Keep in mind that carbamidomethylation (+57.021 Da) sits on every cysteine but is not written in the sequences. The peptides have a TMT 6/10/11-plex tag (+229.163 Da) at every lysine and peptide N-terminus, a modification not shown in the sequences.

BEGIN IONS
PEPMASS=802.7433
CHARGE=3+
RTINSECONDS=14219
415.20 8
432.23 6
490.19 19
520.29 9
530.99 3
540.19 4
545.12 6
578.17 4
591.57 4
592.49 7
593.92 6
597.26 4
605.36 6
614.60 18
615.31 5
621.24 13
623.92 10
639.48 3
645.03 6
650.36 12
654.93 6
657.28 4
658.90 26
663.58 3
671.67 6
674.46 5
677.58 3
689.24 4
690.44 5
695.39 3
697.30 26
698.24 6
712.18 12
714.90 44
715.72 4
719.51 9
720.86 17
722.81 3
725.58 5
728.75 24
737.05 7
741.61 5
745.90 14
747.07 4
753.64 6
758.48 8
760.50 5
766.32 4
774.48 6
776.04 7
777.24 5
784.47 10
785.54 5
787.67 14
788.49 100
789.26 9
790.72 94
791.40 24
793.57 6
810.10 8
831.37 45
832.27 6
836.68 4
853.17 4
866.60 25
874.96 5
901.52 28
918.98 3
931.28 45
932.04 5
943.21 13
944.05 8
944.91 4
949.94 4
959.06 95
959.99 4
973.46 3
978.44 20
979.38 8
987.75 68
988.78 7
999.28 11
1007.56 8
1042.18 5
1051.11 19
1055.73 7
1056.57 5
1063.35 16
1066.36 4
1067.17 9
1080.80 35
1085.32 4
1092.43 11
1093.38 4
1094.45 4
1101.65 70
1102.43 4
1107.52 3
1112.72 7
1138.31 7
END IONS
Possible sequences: {"GDTVARPLFLEFPEDPSTW": "very strong, 99%"}
Mods: only the fixed ones
Precursor error: -1.1 ppm
Explained intensity: 36%
Cleavages seen: 9 of 18
Organism: Rattus norvegicus
Cleavage: one end was not made by the enzyme
Annotation: y4 at 490.19, b8(2+) at 520.29, y5 at 605.36, b10(2+) at 650.36, b11(2+) at 714.90, b12(2+) at 788.49, y7 at 831.37, y7 isotope at 832.27, b14(2+) at 901.52, b15(2+) at 959.06, y8 at 978.44, y8 isotope at 979.38, b16(2+) at 1007.56, b17(2+) at 1051.11, b18(2+) at 1101.65, y9 at 1107.52

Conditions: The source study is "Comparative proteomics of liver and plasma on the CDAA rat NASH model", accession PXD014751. The sample was prepared from Rattus norvegicus. Recorded for this sample: strain: Han Wistar (RjHan:WI); time: 12 weeks on diet; diet: CDAA and CSAA animals mixed in one TMT plex. Cleaved with trypsin. Fragmentation was carried out by CID, with Orbitrap Fusion Lumos as the instrument. Low-resolution MS/MS; allow 0.5 m/z on fragment masses.